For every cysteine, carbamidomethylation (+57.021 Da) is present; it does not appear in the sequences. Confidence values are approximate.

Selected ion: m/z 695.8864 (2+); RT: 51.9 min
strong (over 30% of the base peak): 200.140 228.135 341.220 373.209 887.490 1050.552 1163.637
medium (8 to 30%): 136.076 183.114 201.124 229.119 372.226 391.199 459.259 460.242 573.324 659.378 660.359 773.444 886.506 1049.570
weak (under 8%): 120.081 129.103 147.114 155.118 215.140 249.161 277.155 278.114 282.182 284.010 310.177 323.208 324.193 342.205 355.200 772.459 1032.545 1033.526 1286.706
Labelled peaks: y9 = 1050.552 | a2 = 200.140 | b2 = 228.135 | y10 = 1163.637 | b3 = 341.220 | y3 = 373.209 | y8 = 887.490 | y4 = 460.242 | y6 = 660.359 | internal-LS = 201.124 | y7 = 773.444 | internal-LS-18 = 183.114 | y5 = 573.324 | imm Y = 136.076 | internal-IYN = 391.199 | y1 = 147.114 | internal-IY-28 = 249.161 | internal-YN = 278.114 | y1-18 = 129.103 | b3-17 = 324.193 | y9-17 = 1033.526 | y9-18 = 1032.545 | internal-IY = 277.155 | y3-18 = 355.200 | b3-18 = 323.208
Likeliest peptide: NLIYNLSLSPQ[+0.9840]K, 0.98
Mods: deamidation on Q11
Matched intensity: 81%
Cleavages seen: 9 of 11
Species: Homo sapiens

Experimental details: The origin of the sample is Homo sapiens. Frag. method: HCD.